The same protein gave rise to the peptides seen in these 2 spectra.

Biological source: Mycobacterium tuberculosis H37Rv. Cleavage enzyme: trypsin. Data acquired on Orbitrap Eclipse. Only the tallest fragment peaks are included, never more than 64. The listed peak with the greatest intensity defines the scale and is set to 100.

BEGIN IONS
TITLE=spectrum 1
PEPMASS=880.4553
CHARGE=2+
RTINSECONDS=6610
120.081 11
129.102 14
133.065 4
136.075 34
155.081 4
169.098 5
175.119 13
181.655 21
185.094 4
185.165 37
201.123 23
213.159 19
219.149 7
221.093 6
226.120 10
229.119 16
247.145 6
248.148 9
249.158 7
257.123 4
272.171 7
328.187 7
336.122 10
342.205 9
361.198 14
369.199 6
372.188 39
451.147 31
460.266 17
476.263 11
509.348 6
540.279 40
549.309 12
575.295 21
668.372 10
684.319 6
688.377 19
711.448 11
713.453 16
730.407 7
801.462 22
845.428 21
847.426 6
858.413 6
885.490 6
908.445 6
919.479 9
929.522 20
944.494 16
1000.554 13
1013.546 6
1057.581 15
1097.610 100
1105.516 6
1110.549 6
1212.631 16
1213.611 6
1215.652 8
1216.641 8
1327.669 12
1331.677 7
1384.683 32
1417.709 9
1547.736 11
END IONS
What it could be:
1. VLYGDDPAQLLDVWR - 0.99
Interpreted peaks:
y9 1097.610
a2 185.165
imm. Y 136.075
y12 1384.683
int. YGDD 451.147
int. LD-CO 201.123
y6 801.462
y4 575.295
y7 929.522
b2 213.159
y5 688.377
y3 460.266
int. LD 229.119
y10 1212.631
y2 361.198
y8 1000.554
y1 175.119
y11 1327.669
y9++ 549.309
y13 1547.736
int. LLD 342.205
int. LDV 328.187
int. YG 221.093
int. PA 169.098

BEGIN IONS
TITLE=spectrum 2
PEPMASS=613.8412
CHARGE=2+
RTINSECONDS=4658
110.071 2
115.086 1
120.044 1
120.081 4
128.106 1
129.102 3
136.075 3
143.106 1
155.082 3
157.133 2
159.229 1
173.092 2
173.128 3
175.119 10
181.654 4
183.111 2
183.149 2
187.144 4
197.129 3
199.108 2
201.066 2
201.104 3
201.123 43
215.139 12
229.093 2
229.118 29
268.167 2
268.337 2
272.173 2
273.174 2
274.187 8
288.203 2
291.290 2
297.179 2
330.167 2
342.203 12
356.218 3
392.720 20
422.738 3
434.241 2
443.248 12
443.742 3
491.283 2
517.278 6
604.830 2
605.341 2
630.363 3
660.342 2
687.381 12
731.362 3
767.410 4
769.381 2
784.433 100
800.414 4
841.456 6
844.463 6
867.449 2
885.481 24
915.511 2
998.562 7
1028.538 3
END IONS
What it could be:
1. DLLTPGINEVR - 0.99
Interpreted peaks:
y7 784.433
a2 201.123
b2 229.118
y8 885.481
y7++ 392.720
y6 687.381
b3 342.203
b4 443.248
int. LT 215.139
y1 175.119
y2 274.187
y9 998.562
y4 517.278
y7-NH3 767.410
int. LT-CO 187.144
y5 630.363
int. PG 155.082
int. LT-H2O 197.129
y8-H2O++ 434.241
int. PGI 268.167
prec-H2O++ 604.830
int. TP 199.108

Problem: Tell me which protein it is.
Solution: Esterase LipC (lipC, P96402).

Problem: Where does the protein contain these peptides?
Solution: DLLTPGINEVR (71-81), VLYGDDPAQLLDVWR (133-147).

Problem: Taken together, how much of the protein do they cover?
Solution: 6% of the sequence (26 out of 403 residues).